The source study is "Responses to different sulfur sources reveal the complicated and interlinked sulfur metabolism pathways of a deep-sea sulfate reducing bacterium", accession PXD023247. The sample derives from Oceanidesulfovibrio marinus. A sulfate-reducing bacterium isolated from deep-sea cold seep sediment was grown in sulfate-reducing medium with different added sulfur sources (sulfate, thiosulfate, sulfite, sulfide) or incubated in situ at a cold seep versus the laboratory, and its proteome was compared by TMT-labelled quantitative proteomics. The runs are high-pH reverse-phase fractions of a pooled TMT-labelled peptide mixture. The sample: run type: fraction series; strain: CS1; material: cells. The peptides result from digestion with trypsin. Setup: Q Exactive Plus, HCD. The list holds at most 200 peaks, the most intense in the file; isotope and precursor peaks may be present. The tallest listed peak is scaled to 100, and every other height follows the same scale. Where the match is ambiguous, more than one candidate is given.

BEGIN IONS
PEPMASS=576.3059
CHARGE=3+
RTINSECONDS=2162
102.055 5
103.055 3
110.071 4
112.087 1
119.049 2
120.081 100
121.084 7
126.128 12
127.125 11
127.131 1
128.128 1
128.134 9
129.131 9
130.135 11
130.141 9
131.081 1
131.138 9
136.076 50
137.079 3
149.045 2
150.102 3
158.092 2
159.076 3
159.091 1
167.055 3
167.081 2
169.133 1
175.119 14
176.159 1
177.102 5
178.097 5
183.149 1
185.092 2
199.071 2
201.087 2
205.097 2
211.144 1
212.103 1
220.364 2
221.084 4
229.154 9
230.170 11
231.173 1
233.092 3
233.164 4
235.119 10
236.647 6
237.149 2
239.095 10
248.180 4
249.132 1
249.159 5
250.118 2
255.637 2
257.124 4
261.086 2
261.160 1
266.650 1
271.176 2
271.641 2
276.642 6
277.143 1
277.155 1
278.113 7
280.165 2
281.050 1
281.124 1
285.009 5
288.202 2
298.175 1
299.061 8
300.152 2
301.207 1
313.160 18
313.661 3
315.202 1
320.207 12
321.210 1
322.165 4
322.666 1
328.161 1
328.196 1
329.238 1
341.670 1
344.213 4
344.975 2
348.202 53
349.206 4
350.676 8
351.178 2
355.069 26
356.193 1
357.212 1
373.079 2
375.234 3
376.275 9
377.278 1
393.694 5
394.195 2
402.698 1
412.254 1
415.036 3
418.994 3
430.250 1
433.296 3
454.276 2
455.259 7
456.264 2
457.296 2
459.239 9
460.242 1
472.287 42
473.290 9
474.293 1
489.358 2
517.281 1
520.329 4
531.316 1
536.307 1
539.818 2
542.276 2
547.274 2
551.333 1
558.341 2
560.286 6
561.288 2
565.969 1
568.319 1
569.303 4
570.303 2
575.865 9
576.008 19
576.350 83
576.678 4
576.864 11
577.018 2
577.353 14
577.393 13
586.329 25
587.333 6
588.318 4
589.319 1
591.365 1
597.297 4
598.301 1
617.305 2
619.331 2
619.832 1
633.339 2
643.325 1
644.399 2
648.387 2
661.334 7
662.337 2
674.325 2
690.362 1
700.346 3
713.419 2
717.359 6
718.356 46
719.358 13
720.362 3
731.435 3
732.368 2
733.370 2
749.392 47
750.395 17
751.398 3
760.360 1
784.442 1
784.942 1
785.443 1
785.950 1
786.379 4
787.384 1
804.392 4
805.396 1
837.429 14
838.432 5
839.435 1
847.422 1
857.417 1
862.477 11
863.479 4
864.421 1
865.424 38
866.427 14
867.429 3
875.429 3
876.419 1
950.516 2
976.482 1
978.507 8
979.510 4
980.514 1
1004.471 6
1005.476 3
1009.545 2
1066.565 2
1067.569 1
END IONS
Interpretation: (tmt)-NDTTGFIYNPSLR [very strong, 99%]
Mods: a TMT 6/10/11-plex tag on the N-terminus; Molecular formula: C74[13C]4H120N19[15N]O24; Precursor error: +4.0 ppm; Share of listed intensity explained: 57%
Identified fragments:
Imm-R-NH3: 112.087
Imm-F: 120.081
Imm-F isotope: 121.084
reporter ion: 126.128
reporter ion: 127.125
reporter ion: 127.131
reporter ion: 128.128
reporter ion: 128.134
reporter ion: 129.131
reporter ion: 130.135
reporter ion: 130.141
int. TG-CO: 131.081
reporter ion: 131.138
Imm-Y: 136.076
Imm-Y isotope: 137.079
y1-NH3: 158.092
int. TG: 159.076
int. PS-H2O: 167.081
y1: 175.119
int. GF-CO: 177.102
int. PS: 185.092
int. GF: 205.097
int. NP: 212.103
intact tag: 230.170
intact tag isotope: 231.173
int. FI-CO: 233.164
y4++: 236.647
y4++ isotope: 237.149
int. IY-CO: 249.159
int. YN-CO: 250.118
int. FI: 261.160
y2-NH3: 271.176
int. IY: 277.155
int. YN: 278.113
int. PSL-H2O: 280.165
y2: 288.202
int. PSL: 298.175
b1: 344.213
y3: 375.234
y4-H2O: 454.276
y4-NH3: 455.259
y4-NH3 isotope: 456.264
b2: 459.239
b2 isotope: 460.242
y4: 472.287
y4 isotope: 473.290
y4 2nd isotope: 474.293
b3-H2O: 542.276
b3: 560.286
b3 isotope: 561.288
y5-H2O: 568.319
y5-NH3: 569.303
y5-NH3 isotope: 570.303
y5: 586.329
y5 isotope: 587.333
a4: 633.339
b4-H2O: 643.325
b4: 661.334
b4 isotope: 662.337
a5: 690.362
b5-H2O: 700.346
b5: 718.356
b5 isotope: 719.358
b5 2nd isotope: 720.362
y6-NH3: 732.368
y6: 749.392
y6 isotope: 750.395
y6 2nd isotope: 751.398
a6: 837.429
a6 isotope: 838.432
a6 2nd isotope: 839.435
y7: 862.477
y7 isotope: 863.479
b6: 865.424
b6 isotope: 866.427
b6 2nd isotope: 867.429
a7: 950.516
b7: 978.507
b7 isotope: 979.510
b7 2nd isotope: 980.514
y8: 1009.545
y9: 1066.565
y9 isotope: 1067.569